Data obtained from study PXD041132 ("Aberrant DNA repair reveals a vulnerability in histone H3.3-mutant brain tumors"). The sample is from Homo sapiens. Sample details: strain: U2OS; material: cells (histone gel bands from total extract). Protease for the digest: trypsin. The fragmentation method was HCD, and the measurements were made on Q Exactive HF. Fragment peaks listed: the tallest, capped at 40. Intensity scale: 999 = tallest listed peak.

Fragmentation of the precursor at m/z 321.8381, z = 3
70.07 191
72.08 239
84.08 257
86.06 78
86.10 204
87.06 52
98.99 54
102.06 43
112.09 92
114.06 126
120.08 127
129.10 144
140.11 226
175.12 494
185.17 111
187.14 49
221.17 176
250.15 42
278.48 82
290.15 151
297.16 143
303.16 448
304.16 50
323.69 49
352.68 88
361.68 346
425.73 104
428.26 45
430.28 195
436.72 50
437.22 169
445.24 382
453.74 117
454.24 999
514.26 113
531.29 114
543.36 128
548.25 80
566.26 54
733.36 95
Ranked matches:
- GK(prop)REFDR - probable
Modified residues: propionylation on K2 | Theoretical neutral mass: 962.4934 Da | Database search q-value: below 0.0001 | Precursor neutral mass: 962.492 Da | Order not shown by the fragments: none
Explained peaks:
102.06 imm. E
112.09 imm. R-17
120.08 imm. F
175.12 y1
290.15 y2
352.68 y5-18^2
361.68 y5^2
437.22 y3
445.24 y6-17^2
453.74 y6^2
548.25 y4-18
566.26 y4